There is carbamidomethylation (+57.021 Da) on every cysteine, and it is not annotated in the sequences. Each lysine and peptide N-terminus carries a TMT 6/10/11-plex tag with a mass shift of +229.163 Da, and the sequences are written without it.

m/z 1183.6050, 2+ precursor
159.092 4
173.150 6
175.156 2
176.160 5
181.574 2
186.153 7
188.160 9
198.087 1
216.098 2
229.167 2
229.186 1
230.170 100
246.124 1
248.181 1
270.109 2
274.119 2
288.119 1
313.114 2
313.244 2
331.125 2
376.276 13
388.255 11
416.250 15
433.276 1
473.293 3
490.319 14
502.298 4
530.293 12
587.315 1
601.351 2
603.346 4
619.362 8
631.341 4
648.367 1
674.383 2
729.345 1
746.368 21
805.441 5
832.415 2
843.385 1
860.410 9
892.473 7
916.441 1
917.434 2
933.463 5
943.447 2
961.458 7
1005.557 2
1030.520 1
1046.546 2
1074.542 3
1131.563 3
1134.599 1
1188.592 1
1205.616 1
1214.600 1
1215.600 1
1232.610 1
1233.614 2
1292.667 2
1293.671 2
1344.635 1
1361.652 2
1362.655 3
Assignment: WNTDNTLGTEISWENK
Confidence: high
Alternatives: n/a
Elemental formula: C99[13C]8H162N24[15N]2O34
Calculated monoisotopic mass: 2365.1956 Da
Cleavages seen: 15 of 15
Protein: Non-selective voltage-gated ion channel VDAC3 (Vdac3, Q60931)
Residues: 75-90
Species: Mus musculus
Precursor neutral mass: 2365.195 Da
Order not fixed by the main ion series: none
Peak assignments: 159.092 (immonium W) | 198.087 (int. NT-H2O) | 216.098 (int. NT) | 230.170 (tag ion) | 246.124 (int. SW-CO) | 270.109 (int. GTE-H2O) | 274.119 (int. SW) | 288.119 (int. GTE) | 313.114 (int. NTD-H2O) | 331.125 (int. NTD) | 376.276 (y1) | 388.255 (a1) | 416.250 (b1) | 473.293 (y2-NH3) | 490.319 (y2) | 502.298 (a2) | 530.293 (b2) | 601.351 (y3-H2O) | 603.346 (a3) | 619.362 (y3) | 631.341 (b3) | 729.345 (b4-NH3) | 746.368 (b4) | 805.441 (y4) | 832.415 (a5) | 843.385 (b5-NH3) | 860.410 (b5) | 892.473 (y5) | 933.463 (a6) | 943.447 (b6-H2O) | 961.458 (b6) | 1005.557 (y6) | 1046.546 (a7) | 1074.542 (b7) | 1131.563 (b8) | 1134.599 (y7) | 1214.600 (b9-H2O) | 1215.600 (b9-H2O M+1) | 1232.610 (b9) | 1233.614 (b9 M+1) | 1292.667 (y9) | 1293.671 (y9 M+1) | 1344.635 (b10-NH3) | 1361.652 (b10) | 1362.655 (b10 M+1)

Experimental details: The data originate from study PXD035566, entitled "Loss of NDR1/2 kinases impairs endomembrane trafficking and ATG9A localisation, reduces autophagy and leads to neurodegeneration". Taxon: Mus musculus. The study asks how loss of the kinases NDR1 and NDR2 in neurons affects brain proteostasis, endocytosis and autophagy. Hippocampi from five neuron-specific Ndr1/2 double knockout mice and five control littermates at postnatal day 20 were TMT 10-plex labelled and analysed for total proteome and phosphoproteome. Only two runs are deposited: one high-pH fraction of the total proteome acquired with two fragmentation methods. Sample details: strain: C57BL/6J background; material: hippocampus; time: postnatal day 20; extract: total proteome (phospho-enrichment flow-through), high-pH reversed-phase fraction; tmt mix: 5 control and 5 Ndr1/2 double knockout hippocampi; fraction: high-pH fraction 4. The peptides result from digestion with trypsin. For these measurements the instrument was Orbitrap Eclipse and fragmentation was done by HCD.